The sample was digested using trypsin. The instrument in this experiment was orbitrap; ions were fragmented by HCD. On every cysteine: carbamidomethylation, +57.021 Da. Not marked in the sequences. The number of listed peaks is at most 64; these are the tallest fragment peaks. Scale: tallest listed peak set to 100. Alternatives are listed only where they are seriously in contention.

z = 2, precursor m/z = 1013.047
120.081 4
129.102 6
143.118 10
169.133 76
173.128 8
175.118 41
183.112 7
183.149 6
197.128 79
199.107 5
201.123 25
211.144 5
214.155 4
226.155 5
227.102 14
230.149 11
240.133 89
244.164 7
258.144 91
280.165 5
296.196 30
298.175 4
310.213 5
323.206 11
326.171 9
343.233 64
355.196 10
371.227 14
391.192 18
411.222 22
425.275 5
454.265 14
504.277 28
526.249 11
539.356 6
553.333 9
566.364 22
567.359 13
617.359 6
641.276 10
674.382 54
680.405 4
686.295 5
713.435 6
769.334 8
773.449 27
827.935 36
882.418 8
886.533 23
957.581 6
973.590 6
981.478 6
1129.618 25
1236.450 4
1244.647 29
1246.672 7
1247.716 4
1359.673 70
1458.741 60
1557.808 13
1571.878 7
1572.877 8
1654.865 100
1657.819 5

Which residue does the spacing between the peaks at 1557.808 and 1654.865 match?
With a residue mass of 97.053, proline (P) matches the gap of 97.057.

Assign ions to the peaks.
175.118 y1 +R, 391.192 y3 +TN[+0.9840], 504.277 y4 +I, 617.359 y5 +I, 674.382 y6 +G, 773.449 y7 +V, 886.533 y8 +L, 1129.618 y11 +DGA, 1244.647 y12 +D, 1359.673 y13 +D, 1458.741 y14 +V, 1557.808 y15 +V, 1654.865 y16 +P, 827.935 y16(2+), 201.123 b2 +IS, 258.144 b3 +G, 371.227 b4 +L, 183.112 b2-H2O, 240.133 b3-H2O, 173.128 a2, 230.149 a3, 343.233 a4, 169.133 int(PV-CO), 183.149 int(LP-CO), 197.128 int(PV), 211.144 int(LP), 296.196 int(PVV), 310.213 int(LPV), 355.196 int(SGLP), 411.222 int(PVVD), 526.249 int(PVVDD), 641.276 int(PVVDDD)

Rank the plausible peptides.
ISGLPVVDDDGALVGIITN[+0.9840]R
Match confidence: confident, 98%

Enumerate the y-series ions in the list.
y1, y3, y4, y5, y6, y7, y8, y11, y12, y13, y14, y15 and y16.